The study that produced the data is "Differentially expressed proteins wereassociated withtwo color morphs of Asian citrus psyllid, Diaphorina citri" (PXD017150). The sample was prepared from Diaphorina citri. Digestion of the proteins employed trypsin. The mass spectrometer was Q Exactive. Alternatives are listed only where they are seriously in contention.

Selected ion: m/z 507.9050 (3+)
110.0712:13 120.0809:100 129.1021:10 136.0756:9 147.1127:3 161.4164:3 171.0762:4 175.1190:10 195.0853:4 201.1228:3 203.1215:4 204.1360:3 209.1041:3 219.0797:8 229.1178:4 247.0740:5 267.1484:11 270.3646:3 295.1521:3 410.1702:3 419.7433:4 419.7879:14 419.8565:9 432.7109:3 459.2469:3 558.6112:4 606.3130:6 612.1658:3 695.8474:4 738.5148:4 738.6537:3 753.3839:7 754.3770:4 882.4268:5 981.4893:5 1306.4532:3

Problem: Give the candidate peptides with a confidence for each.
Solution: FFDMVEFFFHR
Probability correct: 99%
Lower-ranked matches: none

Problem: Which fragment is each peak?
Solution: 110.0712 = immonium H, 120.0809 = immonium F, 175.1190 = y1, 201.1228 = int. VE-CO, 219.0797 = int. DM-CO, 229.1178 = int. VE, 247.0740 = int. DM, 267.1484 = a2, 295.1521 = y2-NH3, 410.1702 = b3, 432.7109 = y6-H2O^2, 459.2469 = y3, 606.3130 = y4, 753.3839 = y5, 882.4268 = y6, 981.4893 = y7

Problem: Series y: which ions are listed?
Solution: y1, y3, y4, y5, y6 and y7.

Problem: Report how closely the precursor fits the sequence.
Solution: The m/z should be 507.9043 in theory, so the error is +1.4 ppm.